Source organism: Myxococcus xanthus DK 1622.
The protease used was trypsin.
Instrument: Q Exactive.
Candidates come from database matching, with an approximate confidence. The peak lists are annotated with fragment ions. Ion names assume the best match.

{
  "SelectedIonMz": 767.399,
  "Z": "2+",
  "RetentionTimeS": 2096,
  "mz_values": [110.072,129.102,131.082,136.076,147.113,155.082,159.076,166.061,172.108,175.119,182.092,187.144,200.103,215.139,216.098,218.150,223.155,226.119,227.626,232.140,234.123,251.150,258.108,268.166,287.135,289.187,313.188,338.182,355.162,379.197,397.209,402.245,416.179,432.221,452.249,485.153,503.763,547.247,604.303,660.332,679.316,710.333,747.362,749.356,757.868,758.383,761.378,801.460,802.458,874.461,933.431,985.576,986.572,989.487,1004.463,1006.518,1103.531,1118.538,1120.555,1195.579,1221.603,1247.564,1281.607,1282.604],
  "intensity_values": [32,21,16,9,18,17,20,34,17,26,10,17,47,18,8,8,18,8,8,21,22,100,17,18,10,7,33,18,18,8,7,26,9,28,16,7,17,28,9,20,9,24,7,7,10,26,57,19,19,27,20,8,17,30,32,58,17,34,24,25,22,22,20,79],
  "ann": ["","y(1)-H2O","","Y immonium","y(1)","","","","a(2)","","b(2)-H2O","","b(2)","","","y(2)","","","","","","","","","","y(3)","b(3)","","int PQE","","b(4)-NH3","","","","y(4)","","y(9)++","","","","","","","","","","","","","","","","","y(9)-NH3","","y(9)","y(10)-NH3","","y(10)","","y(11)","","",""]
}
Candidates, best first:
1. QAITNPQETVYAAK: 99%
Calculated monoisotopic mass: 1532.7835 Da
Cleavages seen: 8 of 13
Measured neutral mass: 1532.783 Da
Order not shown by the fragments: Q1-A2, P6-V10
Likely co-fragmented peptide: SAQEEDITIDAEGR, 2+, precursor 767.36. Ions: b(2) 159.076, y(1) 175.119, y(2) 232.140, b(3) 287.135, b(4) 416.179, y(4) 432.221, y(5) 547.247, y(6) 660.332, y(7) 761.378, y(8) 874.461, y(10) 1118.538